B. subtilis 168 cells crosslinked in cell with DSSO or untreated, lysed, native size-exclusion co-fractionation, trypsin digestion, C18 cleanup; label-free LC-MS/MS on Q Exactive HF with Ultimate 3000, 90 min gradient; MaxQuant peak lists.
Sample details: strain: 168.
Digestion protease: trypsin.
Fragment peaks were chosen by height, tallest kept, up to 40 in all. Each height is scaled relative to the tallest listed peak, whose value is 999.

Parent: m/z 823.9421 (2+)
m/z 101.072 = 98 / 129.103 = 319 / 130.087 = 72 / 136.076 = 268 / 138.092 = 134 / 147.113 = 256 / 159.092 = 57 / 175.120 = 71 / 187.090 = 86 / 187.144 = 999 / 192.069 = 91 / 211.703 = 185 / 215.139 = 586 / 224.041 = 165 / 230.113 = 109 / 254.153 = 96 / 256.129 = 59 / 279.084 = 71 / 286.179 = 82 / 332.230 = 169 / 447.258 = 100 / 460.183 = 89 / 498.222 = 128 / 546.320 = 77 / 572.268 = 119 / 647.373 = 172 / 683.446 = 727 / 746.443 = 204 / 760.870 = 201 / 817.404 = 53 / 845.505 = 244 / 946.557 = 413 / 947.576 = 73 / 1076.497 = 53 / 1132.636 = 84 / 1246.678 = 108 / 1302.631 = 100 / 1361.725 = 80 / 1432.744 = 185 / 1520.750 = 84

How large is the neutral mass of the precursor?
The neutral mass is 1645.870 Da, from (m/z − 1.00728) × 2.

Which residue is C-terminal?
The residue is lysine (K).

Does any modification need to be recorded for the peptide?
No, nothing to report.

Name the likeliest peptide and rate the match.
TLADNWTVVTVDGKK
Match confidence: 99%

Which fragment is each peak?
187.14 = a(2) | 215.14 = b(2) | 946.56 = y(9) | 129.10 = y(1)-H2O | 147.11 = y(1) | 845.51 = y(8) | 746.44 = y(7) | 1432.74 = y(13) | 647.37 = y(6) | 332.23 = y(3) | 498.22 = b(5)-NH3 | 1246.68 = y(11) | 447.26 = y(4) | 1132.64 = y(10) | 286.18 = b(3) | 546.32 = y(5) | 130.09 = y(1)-NH3 | 159.09 = W immonium

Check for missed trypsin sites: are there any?
The enzyme failed to cut after K14, giving a count of 1.

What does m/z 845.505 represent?
m/z 845.505 is identified as y(8), representing the last 8 residues (VVTVDGKK), charge 1+.

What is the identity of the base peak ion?
m/z 187.144 is due to a(2), that is, the first 2 residues (TL), charge 1+, minus CO.

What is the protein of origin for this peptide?
Methionine aminopeptidase 1 (map, P19994), residues 213 to 227.